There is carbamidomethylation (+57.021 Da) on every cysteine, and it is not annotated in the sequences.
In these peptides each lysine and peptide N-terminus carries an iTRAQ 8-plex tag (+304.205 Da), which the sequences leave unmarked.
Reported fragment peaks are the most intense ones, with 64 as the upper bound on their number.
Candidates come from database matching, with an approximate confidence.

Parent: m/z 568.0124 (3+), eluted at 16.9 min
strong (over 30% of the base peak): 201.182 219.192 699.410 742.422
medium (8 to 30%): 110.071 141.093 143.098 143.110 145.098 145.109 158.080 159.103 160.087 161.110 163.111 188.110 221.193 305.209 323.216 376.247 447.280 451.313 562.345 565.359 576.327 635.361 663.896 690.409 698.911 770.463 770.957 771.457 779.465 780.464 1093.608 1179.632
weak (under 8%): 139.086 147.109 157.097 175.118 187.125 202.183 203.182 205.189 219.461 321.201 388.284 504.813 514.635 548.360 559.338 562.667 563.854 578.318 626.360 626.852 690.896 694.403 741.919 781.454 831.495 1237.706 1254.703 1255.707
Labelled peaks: 451.313 y1+, 565.359 y2+, 694.403 y3+, 563.854 y4++, 663.896 y6++, 376.247 b1+, 447.280 b2+, 576.327 b3+, 504.813 b4++, 626.360 b6++, 562.345 precursor-NH3+++, 305.209 intact tag
Suggested sequence: AAEKENK
Conf.: probable
Alternative assignments: none close
PTMs: only the fixed ones
Chemical formula: C53[13C]21H128N19[15N]3O22
Calculated mass: 1701.0189 Da
Error: -2.1 ppm
Backbone bonds with an ion: 6 of 6
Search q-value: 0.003
Neutral mass: 1701.015 Da
Residues the ladder does not order: none

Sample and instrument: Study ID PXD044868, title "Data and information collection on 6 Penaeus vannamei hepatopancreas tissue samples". The sample comes from Penaeus vannamei. Sample conditions: material: hepatopancreas; treatment: white spot syndrome virus infection; time: 12 h post infection. The protein sample was treated with trypsin for digestion. Which instrument? Q Exactive HF.